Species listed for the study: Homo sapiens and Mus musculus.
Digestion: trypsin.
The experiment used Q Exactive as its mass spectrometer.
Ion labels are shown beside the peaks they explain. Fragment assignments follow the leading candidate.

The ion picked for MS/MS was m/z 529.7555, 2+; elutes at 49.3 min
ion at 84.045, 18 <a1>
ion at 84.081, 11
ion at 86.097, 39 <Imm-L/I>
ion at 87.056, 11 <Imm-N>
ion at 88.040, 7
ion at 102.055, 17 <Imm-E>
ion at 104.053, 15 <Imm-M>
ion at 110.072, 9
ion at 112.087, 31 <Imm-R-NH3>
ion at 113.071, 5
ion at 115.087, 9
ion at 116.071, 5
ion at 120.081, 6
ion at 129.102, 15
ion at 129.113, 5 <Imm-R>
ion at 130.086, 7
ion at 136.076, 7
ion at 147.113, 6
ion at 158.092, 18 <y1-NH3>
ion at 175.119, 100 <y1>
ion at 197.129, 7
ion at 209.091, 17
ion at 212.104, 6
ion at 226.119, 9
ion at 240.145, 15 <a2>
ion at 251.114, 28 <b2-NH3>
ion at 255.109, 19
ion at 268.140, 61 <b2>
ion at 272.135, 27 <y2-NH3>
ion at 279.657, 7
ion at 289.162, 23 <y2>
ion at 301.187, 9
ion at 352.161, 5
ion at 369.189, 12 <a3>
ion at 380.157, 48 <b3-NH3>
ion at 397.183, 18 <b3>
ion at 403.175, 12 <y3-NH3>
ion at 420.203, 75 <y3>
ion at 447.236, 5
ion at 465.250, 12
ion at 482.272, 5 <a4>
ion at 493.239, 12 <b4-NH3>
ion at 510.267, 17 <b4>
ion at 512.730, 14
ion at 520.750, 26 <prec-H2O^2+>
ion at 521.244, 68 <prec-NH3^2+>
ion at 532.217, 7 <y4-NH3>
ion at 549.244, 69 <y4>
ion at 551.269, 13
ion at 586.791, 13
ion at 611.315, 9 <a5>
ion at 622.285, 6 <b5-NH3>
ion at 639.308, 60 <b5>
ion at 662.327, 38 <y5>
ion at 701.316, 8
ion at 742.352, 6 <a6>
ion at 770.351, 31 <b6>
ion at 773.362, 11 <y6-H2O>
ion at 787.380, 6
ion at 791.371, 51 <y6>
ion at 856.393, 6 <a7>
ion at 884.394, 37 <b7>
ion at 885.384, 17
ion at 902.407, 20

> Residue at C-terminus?
Arginine, written R.

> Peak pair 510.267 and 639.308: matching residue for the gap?
The residue mass of glutamate (E) is 129.043, which matches the gap of 129.041.

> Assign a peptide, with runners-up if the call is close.
[-17.0265]-QREIEMNR
Confidence: 0.99

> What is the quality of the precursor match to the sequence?
By calculation the m/z is 529.7560, which means an error of -1.0 ppm.